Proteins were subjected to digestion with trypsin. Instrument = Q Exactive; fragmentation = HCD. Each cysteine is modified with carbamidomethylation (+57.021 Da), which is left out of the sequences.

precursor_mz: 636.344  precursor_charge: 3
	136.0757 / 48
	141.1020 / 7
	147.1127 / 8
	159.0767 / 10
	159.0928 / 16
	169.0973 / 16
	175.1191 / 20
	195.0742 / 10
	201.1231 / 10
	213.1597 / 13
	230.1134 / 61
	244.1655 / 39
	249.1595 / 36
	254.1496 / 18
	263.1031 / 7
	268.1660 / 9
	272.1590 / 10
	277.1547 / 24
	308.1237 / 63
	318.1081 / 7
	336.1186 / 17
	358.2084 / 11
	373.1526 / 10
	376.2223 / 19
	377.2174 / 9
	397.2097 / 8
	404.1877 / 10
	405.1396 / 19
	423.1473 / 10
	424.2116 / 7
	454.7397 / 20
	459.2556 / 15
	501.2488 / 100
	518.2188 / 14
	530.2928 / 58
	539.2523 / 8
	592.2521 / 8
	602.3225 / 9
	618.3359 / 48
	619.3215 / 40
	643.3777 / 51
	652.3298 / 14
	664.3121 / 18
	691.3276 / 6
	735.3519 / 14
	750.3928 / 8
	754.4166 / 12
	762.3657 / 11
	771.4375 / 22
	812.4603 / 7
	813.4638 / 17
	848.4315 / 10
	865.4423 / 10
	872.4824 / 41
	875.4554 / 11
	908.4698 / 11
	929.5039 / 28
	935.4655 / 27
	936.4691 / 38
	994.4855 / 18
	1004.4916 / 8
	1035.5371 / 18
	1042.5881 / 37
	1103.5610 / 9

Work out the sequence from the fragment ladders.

With a charge of 3+, the precursor at m/z 636.344 amounts to 1906.010 Da as a neutral molecule.

Stepping through the y ions from the C-terminus, beginning from water plus a proton (19.018):
y1 147.1127: +128.0949 = K
y2 244.1655: +97.0528 = P
y3 358.2084: +114.0429 = N
y4 459.2556: +101.0472 = T
y5 530.2928: +71.0372 = A
y6 643.3777: +113.0849 = L/I
y7 771.4375: +128.0598 = Q
y8 872.4824: +101.0449 = T
Going from the last y ion to the whole peptide (MH+): 1034.54 = an unassigned stretch

The b ions, taken from the N-terminus, build up from a proton (1.007):
b2 159.0767: +158.0694 = tentatively A + S, or G + T, order unknown
b3 272.1590: +113.0823 = L/I
b(n) 750.3928: +478.2338 = an unassigned stretch
b(n) 936.4691: +186.0763 = W
b(n) 1035.5371: +99.0680 = V

Partial sequence: [158.0694]L[478.2338]WVTQLATNPK. L = Leu or Ile.

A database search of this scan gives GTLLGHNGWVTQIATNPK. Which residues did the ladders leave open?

- GT: calculated 158.069, observed 158.0694
- LGHNG: calculated 478.229, observed 478.2338
Peptide mass: 1906.006 Da (calculated).

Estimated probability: 0.99
Peaks accounted for:
147.1127	y1+
159.0767	b2+
159.0928	immonium W
244.1655	y2+
254.1496	b3-H2O+
272.1590	b3+
358.2084	y3+
377.2174	y7-H2O++
459.2556	y4+
530.2928	y5+
643.3777	y6+
750.3928	b8+
754.4166	y7-NH3+
771.4375	y7+
872.4824	y8+
908.4698	a9+
936.4691	b9+
1035.5371	b10+